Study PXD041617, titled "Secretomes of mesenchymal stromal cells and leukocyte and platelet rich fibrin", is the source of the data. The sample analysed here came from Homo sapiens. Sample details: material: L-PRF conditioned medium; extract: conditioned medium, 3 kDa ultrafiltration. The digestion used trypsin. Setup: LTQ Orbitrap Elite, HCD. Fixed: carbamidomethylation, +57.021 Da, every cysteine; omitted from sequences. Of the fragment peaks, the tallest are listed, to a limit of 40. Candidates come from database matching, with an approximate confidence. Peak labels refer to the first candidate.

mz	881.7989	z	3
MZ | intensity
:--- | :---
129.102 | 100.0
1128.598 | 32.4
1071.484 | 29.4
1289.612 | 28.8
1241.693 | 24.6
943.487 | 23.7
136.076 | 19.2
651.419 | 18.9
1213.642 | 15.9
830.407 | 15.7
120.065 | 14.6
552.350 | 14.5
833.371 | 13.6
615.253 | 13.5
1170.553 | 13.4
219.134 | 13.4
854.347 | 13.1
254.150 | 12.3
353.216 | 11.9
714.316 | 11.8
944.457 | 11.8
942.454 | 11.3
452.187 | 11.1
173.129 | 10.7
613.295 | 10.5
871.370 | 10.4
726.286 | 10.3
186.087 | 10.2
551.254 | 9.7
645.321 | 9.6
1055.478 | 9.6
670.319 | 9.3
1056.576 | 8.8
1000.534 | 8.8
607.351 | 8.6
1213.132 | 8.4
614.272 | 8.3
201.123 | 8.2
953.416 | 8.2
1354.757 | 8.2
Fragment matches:
| m/z | ion |
|---|---|
| 120.07 | y1 |
| 219.13 | y2 |
| 613.30 | y5 |
| 670.32 | y6 |
| 833.37 | y7 |
| 1289.61 | y11 |
| 645.32 | y11^2 |
| 552.35 | b6 |
| 651.42 | b7 |
| 1000.53 | b10 |
| 1128.60 | b11 |
| 1241.69 | b12 |
| 1354.76 | b13 |
| 1213.13 | b22^2 |
| 201.12 | y2-H2O |
| 1071.48 | y9-H2O |
| 186.09 | GQ internal |
| 254.15 | PGV internal |
| 353.22 | PGVV internal |
| 452.19 | GHQE internal |
| 136.08 | immonium Y |
| 1213.64 | b22^2 13C |
Peptide call: GLKPGVVYEGQLISIQQYGHQEVT [0.90]
Calculated mass: 2642.3704 Da | Explained intensity: 53% | Cleavages seen: 11 of 23 | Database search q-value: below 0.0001 | Protein match: Fibronectin (FN1, P02751) | Protein positions: 670-693 | Neutral mass: 2642.375 Da | Termini: one end was not made by the enzyme